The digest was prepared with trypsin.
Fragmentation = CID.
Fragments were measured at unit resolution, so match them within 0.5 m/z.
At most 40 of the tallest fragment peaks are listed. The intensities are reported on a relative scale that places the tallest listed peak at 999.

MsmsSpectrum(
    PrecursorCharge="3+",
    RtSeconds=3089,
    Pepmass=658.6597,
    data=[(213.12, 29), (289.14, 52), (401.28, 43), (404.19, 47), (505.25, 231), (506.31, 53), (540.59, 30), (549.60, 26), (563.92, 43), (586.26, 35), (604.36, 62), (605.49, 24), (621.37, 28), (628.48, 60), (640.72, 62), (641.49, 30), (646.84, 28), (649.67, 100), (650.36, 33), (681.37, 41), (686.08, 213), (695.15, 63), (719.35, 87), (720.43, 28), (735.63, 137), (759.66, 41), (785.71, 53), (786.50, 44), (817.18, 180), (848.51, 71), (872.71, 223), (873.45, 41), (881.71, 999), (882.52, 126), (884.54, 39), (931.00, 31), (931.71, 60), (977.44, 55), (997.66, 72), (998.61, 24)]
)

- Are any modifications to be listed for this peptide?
  No, nothing to report.

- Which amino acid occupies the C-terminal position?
  Arginine, written R.

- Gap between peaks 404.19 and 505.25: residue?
  The separation is 101.06, consistent with threonine (T) at residue mass 101.05.

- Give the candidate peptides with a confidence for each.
  IVEDEGKLLEEDVTDNR
How sure: confident, 99%

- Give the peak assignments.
  b2 at 213.12; y2 at 289.14; y3 at 404.19; y4 at 505.25; y4 iso1 at 506.31; b10++ at 563.92; y5 at 604.36; y5 iso1 at 605.49; b11++ at 628.48; b12++ or y12-H2O++ at 686.08; y6 at 719.35; y6 iso1 at 720.43; b13++ at 735.63; y14++ at 817.18; y7 at 848.51; y15-H2O++ at 872.71; y15++ at 881.71; b8 at 884.54; y16++ at 931.00; y8 at 977.44; b9 at 997.66; b9 iso1 at 998.61

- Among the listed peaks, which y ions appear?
  y2, y3, y4, y5, y6, y7, y8, y14, y15 and y16.

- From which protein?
  Alpha-glucosidase (SAMN02745229_02844, A0A1M5ZZ77, Butyrivibrio fibrisolvens), residues 241 to 257.

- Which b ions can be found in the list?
  b2, b8, b9, b10, b11 and b13.